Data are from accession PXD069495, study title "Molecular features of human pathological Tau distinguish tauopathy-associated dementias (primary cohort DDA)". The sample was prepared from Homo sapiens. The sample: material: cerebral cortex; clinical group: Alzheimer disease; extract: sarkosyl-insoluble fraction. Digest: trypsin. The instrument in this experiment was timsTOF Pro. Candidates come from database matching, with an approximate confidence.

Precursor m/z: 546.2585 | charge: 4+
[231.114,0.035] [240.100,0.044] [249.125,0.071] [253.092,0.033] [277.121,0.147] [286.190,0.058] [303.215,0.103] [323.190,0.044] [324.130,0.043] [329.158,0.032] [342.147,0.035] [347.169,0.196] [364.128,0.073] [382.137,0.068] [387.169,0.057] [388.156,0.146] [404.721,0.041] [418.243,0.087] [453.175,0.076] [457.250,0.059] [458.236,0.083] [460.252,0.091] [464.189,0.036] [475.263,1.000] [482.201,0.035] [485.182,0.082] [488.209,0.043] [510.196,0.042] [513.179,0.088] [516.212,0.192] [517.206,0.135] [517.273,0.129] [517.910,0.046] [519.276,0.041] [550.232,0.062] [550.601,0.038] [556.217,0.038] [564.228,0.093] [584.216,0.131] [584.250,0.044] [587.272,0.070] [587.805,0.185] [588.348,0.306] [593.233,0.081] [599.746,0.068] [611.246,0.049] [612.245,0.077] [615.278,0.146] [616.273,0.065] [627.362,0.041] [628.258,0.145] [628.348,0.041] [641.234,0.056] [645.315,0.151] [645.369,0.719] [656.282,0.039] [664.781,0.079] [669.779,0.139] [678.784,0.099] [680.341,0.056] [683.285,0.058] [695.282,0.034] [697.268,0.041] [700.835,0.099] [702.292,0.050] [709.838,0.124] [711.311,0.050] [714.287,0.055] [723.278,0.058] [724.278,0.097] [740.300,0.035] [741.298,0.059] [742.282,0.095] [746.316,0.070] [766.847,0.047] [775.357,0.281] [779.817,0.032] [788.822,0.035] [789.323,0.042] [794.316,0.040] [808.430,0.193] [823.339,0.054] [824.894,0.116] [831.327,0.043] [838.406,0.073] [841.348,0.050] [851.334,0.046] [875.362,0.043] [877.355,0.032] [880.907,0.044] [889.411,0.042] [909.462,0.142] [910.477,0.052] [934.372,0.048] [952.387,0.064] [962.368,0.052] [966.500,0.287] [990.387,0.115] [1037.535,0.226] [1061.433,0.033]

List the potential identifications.
QEFEVMEDHAGTYGLGDRK (high, 99%)

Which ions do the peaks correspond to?
240.100 is b2-H2O, 249.125 is internal EF-CO, 253.092 is internal DH, 277.121 is internal EF, 286.190 is y2-NH3, 303.215 is y2, 323.190 is y6++, 324.130 is internal DHA, 329.158 is internal GDR, 364.128 is internal EDH-H2O, 382.137 is internal EDH, 387.169 is b3-H2O, 388.156 is b3-NH3, 404.721 is y7++, 418.243 is y3, 453.175 is internal EDHA, 457.250 is y4-H2O, 458.236 is y4-NH3, 475.263 is y4, 513.179 is internal MEDH, 516.212 is b4-H2O, 519.276 is y10++, 564.228 is b9-H2O++, 587.805 is y11++, 588.348 is y5, 599.746 is b10-H2O++, 615.278 is b5-H2O, 616.273 is b5-NH3, 627.362 is y6-H2O, 628.258 is b11-H2O++, 628.348 is y6-NH3, 645.315 is y12++, 645.369 is y6, 678.784 is b12-H2O++, 700.835 is y13-H2O++, 709.838 is y13++, 746.316 is b6-H2O, 766.847 is y14-NH3++, 775.357 is y14++, 788.822 is b14-H2O++, 789.323 is b14-NH3++, 808.430 is y7, 824.894 is y15++, 875.362 is b7-H2O, 880.907 is y16-NH3++, 889.411 is y16++, 966.500 is y9, 990.387 is b8-H2O, 1037.535 is y10

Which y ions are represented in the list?
y2, y3, y4, y5, y6, y7, y9, y10, y11, y12, y13, y14, y15 and y16.